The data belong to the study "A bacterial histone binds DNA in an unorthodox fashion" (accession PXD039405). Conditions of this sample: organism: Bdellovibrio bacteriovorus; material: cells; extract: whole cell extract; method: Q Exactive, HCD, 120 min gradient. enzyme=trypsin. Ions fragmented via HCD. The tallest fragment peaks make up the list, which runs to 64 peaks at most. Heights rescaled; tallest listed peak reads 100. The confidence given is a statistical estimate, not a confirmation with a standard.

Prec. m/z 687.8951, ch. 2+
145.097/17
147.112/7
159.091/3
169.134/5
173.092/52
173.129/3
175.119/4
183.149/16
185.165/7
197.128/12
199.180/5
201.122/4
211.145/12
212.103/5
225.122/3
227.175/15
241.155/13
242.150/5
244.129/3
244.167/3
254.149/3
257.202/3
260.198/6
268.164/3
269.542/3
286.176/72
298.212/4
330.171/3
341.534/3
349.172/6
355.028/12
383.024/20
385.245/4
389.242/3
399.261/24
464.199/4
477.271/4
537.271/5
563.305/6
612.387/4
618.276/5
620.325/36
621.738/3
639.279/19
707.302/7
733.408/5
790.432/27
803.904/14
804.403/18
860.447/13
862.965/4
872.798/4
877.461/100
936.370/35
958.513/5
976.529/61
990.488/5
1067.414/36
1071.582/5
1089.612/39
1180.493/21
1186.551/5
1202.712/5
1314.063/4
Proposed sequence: TAILVSGIGSSELK
Est. probability: 99%
Calculated monoisotopic mass: 1373.7766 Da
Matched intensity: 59%
From protein: Flagellar hook-associated protein 1 (B9G79_15675, A0A1Z3NBQ2)
Species: Bdellovibrio bacteriovorus
Residues whose order the peaks leave open: T1-A2
Fragment annotation:
| m/z | ion |
|---|---|
| 147.112 | y1 +K |
| 260.198 | y2 +L |
| 389.242 | y3 +E |
| 563.305 | y5 +SS |
| 620.325 | y6 +G |
| 733.408 | y7 +I |
| 790.432 | y8 +G |
| 877.461 | y9 +S |
| 976.529 | y10 +V |
| 1089.612 | y11 +L |
| 1202.712 | y12 +I |
| 173.092 | b2 +TA |
| 286.176 | b3 +I |
| 399.261 | b4 +L |
| 860.447 | y9-NH3 |
| 958.513 | y10-H2O |
| 268.164 | b3-H2O |
| 145.097 | a2 |
| 199.180 | int. IL-CO |
| 227.175 | int. IL |
| 244.129 | int. VSG |
| 298.212 | int. AIL |